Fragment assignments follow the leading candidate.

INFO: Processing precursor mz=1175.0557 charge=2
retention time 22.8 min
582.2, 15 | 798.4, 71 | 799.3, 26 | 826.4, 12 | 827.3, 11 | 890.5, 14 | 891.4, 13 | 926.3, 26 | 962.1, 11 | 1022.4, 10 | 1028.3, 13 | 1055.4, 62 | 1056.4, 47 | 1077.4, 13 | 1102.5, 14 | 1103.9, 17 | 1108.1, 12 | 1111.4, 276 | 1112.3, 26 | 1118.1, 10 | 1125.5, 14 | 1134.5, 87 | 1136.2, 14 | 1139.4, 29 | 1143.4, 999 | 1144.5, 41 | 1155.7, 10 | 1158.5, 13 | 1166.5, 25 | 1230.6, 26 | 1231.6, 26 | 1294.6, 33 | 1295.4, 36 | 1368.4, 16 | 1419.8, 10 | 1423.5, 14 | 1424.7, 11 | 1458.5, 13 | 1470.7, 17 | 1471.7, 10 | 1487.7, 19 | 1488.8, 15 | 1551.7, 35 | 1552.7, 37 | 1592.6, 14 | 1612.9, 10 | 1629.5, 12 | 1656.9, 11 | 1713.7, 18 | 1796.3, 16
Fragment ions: 1294.6 (y9); 1551.7 (y11 +QE); 798.4 (b5); 926.3 (b6 +Q); 1055.4 (b7 +E); 1134.5 (b8-H2O); 799.3 (b5 isotope); 1056.4 (b7 isotope); 1552.7 (y11 isotope)
Possible peptides:
  [+229.1629]-HSQTDQEPM[+15.9949]C[+57.0215]PVGM[+15.9949]NK[+229.1629]	0.90
Molecular formula: C90[13C]8H159N25[15N]2O33S3; Share of listed intensity explained: 18%; Backbone bonds with an ion: 3 of 15; Protein match: Collagen alpha-2(IV) chain (COL4A2, P08572); Observed mass: 2348.097 Da; Residues whose order the peaks leave open: H1-D5, P8-K16

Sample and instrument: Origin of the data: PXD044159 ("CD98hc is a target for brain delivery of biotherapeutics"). Material from Homo sapiens was analysed. Proteins were subjected to digestion with trypsin. Spectra were recorded on Orbitrap Fusion using CID fragmentation. MS2 resolution: low (0.5 m/z tolerance).